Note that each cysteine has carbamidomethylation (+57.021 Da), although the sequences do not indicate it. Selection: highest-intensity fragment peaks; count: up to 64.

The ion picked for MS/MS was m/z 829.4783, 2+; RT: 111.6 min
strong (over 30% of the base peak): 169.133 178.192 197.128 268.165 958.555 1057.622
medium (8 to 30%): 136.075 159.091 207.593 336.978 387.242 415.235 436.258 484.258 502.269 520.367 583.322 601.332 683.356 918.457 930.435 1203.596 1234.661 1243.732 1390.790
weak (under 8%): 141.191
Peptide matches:
* PVAFSVVPTAATAVSLK - 90%
Molecular formula: C77H128N18O22 | Intensity explained: 67% | Backbone bonds with an ion: 6 of 16 | Observed mass: 1656.942 Da | Order not fixed by the main ion series: P1-V2, P8-K17
Peak labels: a2 (169.133) | b2 (197.128) | b3 (268.165) | b4 (415.235) | b5-H2O (484.258) | b5 (502.269) | b6-H2O (583.322) | b6 (601.332) | y10 (958.555) | y11 (1057.622) | y13 (1243.732) | y14 (1390.790)

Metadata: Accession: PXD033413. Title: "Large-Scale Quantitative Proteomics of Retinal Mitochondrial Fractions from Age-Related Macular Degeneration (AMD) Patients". Organism of origin: Homo sapiens. The sample: material: retinal pigment epithelium, organelle-enriched fraction; clinical group: no AMD (Minnesota Grading System stage 1). Proteins were subjected to digestion with trypsin. The mass spectrometer was Orbitrap Fusion Lumos.